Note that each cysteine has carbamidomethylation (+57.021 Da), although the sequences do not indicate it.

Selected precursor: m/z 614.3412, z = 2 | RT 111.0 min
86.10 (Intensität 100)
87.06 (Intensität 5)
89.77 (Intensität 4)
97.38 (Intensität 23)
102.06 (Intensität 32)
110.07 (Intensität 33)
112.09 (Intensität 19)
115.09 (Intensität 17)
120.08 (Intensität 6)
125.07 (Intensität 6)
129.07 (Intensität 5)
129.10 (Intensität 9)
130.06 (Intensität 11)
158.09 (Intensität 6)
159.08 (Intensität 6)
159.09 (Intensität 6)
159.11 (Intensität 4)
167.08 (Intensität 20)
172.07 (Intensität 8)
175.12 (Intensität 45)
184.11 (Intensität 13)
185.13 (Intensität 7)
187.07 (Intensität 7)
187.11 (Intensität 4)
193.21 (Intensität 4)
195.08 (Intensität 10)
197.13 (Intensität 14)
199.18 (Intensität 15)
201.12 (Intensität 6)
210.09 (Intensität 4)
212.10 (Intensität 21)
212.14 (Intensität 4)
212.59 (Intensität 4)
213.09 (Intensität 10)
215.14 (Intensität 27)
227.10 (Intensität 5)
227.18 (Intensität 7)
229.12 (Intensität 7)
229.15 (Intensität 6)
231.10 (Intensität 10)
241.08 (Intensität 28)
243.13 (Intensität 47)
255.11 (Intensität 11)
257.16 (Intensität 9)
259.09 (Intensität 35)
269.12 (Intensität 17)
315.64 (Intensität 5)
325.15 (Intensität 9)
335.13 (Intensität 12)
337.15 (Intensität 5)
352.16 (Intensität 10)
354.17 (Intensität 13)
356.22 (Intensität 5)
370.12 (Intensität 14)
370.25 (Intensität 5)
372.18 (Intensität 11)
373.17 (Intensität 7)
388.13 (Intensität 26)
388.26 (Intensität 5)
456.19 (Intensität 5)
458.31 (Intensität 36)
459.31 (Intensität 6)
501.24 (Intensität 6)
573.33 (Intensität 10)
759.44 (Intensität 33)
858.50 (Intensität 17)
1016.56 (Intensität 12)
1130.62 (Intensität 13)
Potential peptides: {"PNGTVSVDALVR": "very high"}
PTMs: none | Elemental formula: C52H90N16O18 | Share of listed intensity explained: 40% | Bonds covered: 8 of 11 | Organism: Chlamydomonas reinhardtii | Measured neutral mass: 1226.668 Da | Peptide ends: one end was not made by the enzyme
Marked peaks: 86.10 -> imm(L/I); 87.06 -> imm(N); 112.09 -> imm(R-NH3); 158.09 -> y1-NH3; 175.12 -> y1; 184.11 -> a2; 195.08 -> b2-NH3; 212.10 -> b2; 257.16 -> y2-NH3; 269.12 -> b3; 352.16 -> b4-H2O; 370.25 -> y3-NH3; 373.17 -> int(SVDA); 458.31 -> y4; 573.33 -> y5; 759.44 -> y7; 858.50 -> y8; 1016.56 -> y10; 1130.62 -> y11

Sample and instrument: The sample analysed here came from Chlamydomonas reinhardtii. The study characterises the ciliary glycocalyx of Chlamydomonas reinhardtii, whose main component is the mucin-like glycoprotein FMG1B, using cryo-EM, cryo-ET and proteomics, and compares wild type with fmg1b and fmg1a-fmg1b mutants. The runs deposited here are in-source CID LC-MS/MS analyses of isolated cilia from the wild-type strain, used to identify N-glycosites of FMG1B. Experimental condition: strain: M32; genotype: wild type; material: isolated cilia. Proteins were cut into peptides with trypsin. Which instrument and fragmentation? Q Exactive HF and HCD.